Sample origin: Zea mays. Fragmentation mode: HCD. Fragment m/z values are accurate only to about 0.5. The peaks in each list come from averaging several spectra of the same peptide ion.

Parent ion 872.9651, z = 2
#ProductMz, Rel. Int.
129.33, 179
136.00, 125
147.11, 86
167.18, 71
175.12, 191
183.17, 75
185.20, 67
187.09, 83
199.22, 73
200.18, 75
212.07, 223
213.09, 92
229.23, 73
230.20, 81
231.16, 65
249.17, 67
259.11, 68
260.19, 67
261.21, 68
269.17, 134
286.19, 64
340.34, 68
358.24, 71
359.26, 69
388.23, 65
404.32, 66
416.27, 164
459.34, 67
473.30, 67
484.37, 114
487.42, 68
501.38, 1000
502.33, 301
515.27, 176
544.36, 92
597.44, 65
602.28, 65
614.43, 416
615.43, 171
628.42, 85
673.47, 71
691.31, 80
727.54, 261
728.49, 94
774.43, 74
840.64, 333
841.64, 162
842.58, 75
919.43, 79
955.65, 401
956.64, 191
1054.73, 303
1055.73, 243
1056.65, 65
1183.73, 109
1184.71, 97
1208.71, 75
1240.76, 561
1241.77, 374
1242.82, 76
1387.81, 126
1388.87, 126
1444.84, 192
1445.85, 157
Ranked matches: {"ASAAGFGEVDLLLPGTAR": "secure, 99%"}
Formula: C77H125N21O25; Theoretical neutral mass: 1743.9155 Da; Intensity explained: 72%; Bonds covered: 13 of 17; Residues the ladder does not order: A1-A3, G15-A17
Marked peaks:
501.38 → y5
1240.76 → y12
614.43 → y6
955.65 → y9
1241.77 → y12 isotope
840.64 → y8
1054.73 → y10
502.33 → y5 isotope
727.54 → y7
1055.73 → y10 isotope
212.07 → b3-H2O
1444.84 → y14
175.12 → y1
956.64 → y9 isotope
615.43 → y6 isotope
841.64 → y8 isotope
1445.85 → y14 isotope
1388.87 → y13 isotope
1387.81 → y13
484.37 → y5-NH3
1183.73 → y11
1184.71 → y11 isotope
728.49 → y7 isotope
544.36 → b7-H2O
230.20 → b3
691.31 → b8
229.23 → y2-NH3
358.24 → b5
673.47 → b8-H2O
340.34 → b5-H2O
487.42 → b6-H2O
404.32 → y4
597.44 → y6-NH3